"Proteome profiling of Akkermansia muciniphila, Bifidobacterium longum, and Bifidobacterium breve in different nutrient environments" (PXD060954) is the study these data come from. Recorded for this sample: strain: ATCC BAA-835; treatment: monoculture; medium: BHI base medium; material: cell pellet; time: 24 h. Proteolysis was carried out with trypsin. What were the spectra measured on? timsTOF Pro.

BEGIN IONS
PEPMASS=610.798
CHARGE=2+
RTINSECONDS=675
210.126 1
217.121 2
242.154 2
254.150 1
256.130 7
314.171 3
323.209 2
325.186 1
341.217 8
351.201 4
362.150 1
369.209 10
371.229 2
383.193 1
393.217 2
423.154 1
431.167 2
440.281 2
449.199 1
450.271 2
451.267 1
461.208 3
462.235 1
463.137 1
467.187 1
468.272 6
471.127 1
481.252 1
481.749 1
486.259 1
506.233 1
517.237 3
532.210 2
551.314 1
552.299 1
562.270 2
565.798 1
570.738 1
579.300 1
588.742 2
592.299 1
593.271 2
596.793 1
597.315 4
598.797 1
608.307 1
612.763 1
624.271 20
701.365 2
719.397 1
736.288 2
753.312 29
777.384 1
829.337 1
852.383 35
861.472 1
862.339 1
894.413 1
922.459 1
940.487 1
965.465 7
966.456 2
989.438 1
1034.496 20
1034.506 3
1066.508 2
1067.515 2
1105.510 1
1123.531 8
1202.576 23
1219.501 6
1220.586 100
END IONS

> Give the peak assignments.
y(4) (461.208) | y(5) +Y (624.271) | y(6) +E (753.312) | y(7) +V (852.383) | y(8) +I (965.465) | y(9) +T (1066.508) | y(10) +G (1123.531) | y(10)++ (562.270) | b(3) +PGT (256.130) | b(4) +I (369.209) | b(6) +VE (597.315) | y(6)-NH3 (736.288) | y(10)-H2O (1105.510) | b(4)-H2O (351.201) | b(5)-H2O (450.271) | a(4) (341.217) | p (1220.586) | internal-GTIV (371.229) | y(9) 13C (1067.515)

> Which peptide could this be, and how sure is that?
1. PGTIVEYNDGR: 0.99

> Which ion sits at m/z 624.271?
That's y(5) at m/z 624.271, in other words the last 5 residues (YNDGR), charge 1+.

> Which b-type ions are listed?
b3, b4 and b6.